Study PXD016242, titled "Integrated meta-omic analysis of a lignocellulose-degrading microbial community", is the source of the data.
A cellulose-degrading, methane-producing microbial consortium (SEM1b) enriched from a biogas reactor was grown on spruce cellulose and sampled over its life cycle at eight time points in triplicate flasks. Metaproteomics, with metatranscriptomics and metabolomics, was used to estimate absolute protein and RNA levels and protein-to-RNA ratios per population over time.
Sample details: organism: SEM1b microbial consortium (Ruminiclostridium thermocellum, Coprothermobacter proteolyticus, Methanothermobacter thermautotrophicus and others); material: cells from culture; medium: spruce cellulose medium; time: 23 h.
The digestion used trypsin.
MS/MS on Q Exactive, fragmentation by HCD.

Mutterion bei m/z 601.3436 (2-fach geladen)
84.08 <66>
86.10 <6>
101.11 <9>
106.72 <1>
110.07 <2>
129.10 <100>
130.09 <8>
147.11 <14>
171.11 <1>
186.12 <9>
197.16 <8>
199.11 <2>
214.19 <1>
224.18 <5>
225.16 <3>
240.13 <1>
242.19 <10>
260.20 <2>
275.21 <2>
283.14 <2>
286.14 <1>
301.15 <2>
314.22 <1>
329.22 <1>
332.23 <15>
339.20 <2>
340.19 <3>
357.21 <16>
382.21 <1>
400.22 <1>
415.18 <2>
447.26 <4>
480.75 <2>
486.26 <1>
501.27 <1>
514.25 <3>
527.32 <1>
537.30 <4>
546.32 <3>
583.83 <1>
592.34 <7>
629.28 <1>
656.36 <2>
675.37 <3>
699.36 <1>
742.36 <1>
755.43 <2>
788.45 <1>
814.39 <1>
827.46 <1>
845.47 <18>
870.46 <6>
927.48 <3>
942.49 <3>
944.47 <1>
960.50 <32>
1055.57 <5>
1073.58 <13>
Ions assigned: y1+ = 147.11, y2+ = 275.21, y3+ = 332.23, y4+ = 447.26, y5+ = 546.32, y6+ = 675.37, y7+ = 788.45, y8+ = 845.47, y9+ = 960.50, y9++ = 480.75, y10+ = 1073.58, y10++ = 537.30, b2+ = 242.19, b3+ = 357.21, b5+ = 527.32, b6+ = 656.36, b7+ = 755.43, b8+ = 870.46, b9+ = 927.48, b10+ = 1055.57, y1-H2O+ = 129.10, y1-NH3+ = 130.09, y3-H2O+ = 314.22, y8-H2O+ = 827.46, y9-H2O+ = 942.49, b2-H2O+ = 224.18, b2-NH3+ = 225.16, b3-H2O+ = 339.20, b3-NH3+ = 340.19, a1+ = 101.11, a2+ = 214.19, a3+ = 329.22, p-H2O++ = 592.34, internal GI = 171.11, internal GK = 186.12, internal LN(+0.98)G = 286.14, internal DGK = 301.15, internal VDGK = 400.22, internal N(+0.98)GIE = 415.18, immonium K-NH3 = 84.08, immonium L/I = 86.10
Candidates:
* KLN(+0.98)GIEVDGKK (confidence 99%)
Formula: C52H92N14O18
Error: +1.0 ppm
Share of listed intensity explained: 92%
Backbone bonds with an ion: 10 of 10
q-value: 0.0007
Protein match: Extracellular solute-binding protein family 1 (Cthe_1020, A3DE73)
Residues: 197-207
Organism: Acetivibrio thermocellus
Measured neutral mass: 1200.673 Da